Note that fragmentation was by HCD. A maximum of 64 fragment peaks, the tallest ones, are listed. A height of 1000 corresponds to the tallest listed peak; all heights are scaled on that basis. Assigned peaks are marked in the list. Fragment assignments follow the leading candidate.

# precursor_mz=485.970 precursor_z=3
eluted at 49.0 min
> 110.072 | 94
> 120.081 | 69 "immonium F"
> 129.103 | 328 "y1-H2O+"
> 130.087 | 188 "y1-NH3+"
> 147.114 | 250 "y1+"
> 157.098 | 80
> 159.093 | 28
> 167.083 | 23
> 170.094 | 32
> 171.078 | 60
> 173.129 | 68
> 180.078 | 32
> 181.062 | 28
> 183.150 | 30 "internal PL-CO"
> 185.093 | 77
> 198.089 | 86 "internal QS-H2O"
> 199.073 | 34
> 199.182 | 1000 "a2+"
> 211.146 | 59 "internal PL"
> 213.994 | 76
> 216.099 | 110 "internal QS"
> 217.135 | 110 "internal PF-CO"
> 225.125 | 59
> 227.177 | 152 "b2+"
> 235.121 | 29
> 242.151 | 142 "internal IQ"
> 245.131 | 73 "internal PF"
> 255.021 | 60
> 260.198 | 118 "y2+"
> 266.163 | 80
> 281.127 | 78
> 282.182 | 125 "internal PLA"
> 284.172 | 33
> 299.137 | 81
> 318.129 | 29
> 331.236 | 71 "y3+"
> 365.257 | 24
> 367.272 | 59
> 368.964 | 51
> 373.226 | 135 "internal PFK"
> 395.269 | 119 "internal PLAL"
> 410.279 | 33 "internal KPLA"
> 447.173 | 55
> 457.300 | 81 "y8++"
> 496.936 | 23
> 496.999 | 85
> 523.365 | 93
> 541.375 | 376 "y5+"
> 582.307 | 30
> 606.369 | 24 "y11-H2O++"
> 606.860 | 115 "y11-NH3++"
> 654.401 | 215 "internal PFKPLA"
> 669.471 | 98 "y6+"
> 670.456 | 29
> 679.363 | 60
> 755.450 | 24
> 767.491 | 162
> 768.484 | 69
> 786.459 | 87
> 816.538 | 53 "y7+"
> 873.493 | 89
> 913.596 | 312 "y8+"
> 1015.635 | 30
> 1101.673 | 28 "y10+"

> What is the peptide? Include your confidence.
LIQSTPFKPLALK
Confidence: high

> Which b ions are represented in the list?
b2.

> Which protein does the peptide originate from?
Mitochondrial fission factor (MFF, Q9GZY8), residues 102 to 114.

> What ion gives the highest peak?
The annotation at m/z 199.182 is a2+, which stands for the first 2 residues (LI), charge 1+, minus CO.

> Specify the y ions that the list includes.
y1, y2, y3, y5, y6, y7, y8 and y10.